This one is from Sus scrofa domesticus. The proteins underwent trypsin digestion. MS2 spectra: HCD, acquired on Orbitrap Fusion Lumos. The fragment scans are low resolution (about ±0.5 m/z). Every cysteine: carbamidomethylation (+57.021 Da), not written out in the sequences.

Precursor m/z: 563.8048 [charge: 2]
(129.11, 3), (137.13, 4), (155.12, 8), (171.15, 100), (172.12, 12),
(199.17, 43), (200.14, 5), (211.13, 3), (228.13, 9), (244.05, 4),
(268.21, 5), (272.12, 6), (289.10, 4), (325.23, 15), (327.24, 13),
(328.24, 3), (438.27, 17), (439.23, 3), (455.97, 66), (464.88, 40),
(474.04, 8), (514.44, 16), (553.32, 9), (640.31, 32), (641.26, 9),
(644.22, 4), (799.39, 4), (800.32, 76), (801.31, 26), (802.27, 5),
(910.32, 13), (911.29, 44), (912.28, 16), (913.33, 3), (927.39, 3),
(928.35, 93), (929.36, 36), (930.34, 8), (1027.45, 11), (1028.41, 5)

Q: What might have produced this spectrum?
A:
- VVQCSDLGLK[+8.0142] [99%]

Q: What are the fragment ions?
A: 137.13 (y1-18), 155.12 (y1), 171.15 (a2), 199.17 (b2), 268.21 (y2), 325.23 (y3), 327.24 (b3), 438.27 (y4), 439.23 (y4 13C), 464.88 (y8^2), 514.44 (y9^2), 553.32 (y5), 640.31 (y6), 641.26 (y6 13C), 800.32 (y7), 801.31 (y7 13C), 910.32 (y8-18), 928.35 (y8), 929.36 (y8 13C), 1027.45 (y9), 1028.41 (y9 13C)

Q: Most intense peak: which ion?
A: Ion a2 is the peak at m/z 171.15: the first 2 residues (VV), charge 1+, minus CO.

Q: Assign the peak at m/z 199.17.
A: The signal at m/z 199.17 is annotated b2: the first 2 residues (VV), charge 1+.

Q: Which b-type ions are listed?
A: b2 and b3.